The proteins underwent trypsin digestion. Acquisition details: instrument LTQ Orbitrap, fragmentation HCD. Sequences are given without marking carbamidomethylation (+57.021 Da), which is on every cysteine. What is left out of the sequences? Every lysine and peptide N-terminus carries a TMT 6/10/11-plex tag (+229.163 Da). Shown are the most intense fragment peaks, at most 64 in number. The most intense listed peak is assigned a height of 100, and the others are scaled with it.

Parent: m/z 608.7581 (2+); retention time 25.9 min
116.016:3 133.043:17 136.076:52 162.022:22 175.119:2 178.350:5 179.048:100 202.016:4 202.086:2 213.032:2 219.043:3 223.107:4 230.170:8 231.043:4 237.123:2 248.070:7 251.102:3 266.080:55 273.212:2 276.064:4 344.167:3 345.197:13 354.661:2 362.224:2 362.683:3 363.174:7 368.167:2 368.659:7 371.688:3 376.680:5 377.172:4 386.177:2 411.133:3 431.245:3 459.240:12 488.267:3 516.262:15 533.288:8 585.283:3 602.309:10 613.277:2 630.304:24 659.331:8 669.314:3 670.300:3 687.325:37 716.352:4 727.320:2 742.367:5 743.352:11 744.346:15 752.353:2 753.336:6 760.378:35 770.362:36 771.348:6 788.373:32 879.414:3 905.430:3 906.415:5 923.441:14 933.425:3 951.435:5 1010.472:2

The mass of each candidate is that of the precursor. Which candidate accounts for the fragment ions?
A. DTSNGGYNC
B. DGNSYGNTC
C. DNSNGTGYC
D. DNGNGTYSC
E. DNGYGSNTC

Answer D: DNGNGTYSC. b and y ions with a match: 2 for A, 3 for B, 3 for C, 9 for D and 4 for E.

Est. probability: 0.99
Peak identities: 133.04 immonium C(cam); 136.08 immonium Y; 179.05 y1; 223.11 YS-CO internal; 230.17 cleaved tag; 248.07 y2-H2O; 251.10 YS internal; 266.08 y2; 345.20 b1; 411.13 y3-H2O; 431.25 a2; 459.24 b2; 488.27 a3; 516.26 b3; 602.31 a4; 613.28 b4-NH3; 630.30 b4; 659.33 a5; 669.31 b5-H2O; 670.30 b5-NH3; 687.33 b5; 760.38 a6; 770.36 b6-H2O; 771.35 b6-NH3; 788.37 b6; 923.44 a7; 933.43 b7-H2O; 951.44 b7